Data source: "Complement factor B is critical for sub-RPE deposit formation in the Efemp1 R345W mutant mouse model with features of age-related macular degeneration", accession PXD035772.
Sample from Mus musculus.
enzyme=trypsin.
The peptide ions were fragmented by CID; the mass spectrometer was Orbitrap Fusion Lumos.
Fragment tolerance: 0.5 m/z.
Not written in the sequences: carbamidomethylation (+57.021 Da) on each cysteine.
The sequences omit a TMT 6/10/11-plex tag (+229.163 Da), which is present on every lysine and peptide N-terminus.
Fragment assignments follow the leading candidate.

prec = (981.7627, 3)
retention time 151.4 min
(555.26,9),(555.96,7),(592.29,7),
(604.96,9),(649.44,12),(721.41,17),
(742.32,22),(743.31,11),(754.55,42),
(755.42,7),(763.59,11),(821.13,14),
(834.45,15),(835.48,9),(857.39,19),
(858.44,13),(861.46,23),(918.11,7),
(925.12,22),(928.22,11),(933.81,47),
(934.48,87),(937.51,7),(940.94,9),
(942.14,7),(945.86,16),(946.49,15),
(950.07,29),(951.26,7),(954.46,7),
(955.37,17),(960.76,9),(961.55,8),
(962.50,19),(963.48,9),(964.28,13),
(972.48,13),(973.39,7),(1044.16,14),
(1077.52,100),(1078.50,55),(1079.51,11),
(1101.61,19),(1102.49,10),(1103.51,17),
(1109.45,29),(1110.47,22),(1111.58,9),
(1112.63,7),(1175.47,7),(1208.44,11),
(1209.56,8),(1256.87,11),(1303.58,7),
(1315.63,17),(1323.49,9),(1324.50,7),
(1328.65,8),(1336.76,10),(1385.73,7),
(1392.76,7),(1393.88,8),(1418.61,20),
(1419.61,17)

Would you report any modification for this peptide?
Yes, the peptide bears oxidation on W11.

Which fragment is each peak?
mz,ion
555.26,y8 2+
592.29,b3
604.96,y9 2+
721.41,b4
742.32,y5
743.31,y5 M+1
763.59,y11 2+
821.13,y12 2+
834.45,b5
835.48,b5 M+1
857.39,y6
858.44,y6 M+1
918.11,b13 2+
933.81,y14 2+
954.46,y7-H2O
955.37,y7-NH3
962.50,b6
963.48,b6 M+1
972.48,y7
973.39,y7 M+1
1044.16,b15 2+
1077.52,b7
1078.50,b7 M+1
1101.61,b16 2+
1109.45,y8
1110.47,y8 M+1
1175.47,b17 2+
1208.44,y9
1209.56,y9 M+1
1256.87,b18 2+
1303.58,b9
1323.49,y10
1324.50,y10 M+1
1336.76,b19 2+
1418.61,b10
1419.61,b10 M+1

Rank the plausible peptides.
QAYEIQDPEDW(+15.99)DVHDDFYCPR 0.85

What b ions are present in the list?
b3, b4, b5, b6, b7, b9, b10, b13, b15, b16, b17, b18 and b19.

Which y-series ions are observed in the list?
y5, y6, y7, y8, y9, y10, y11, y12 and y14.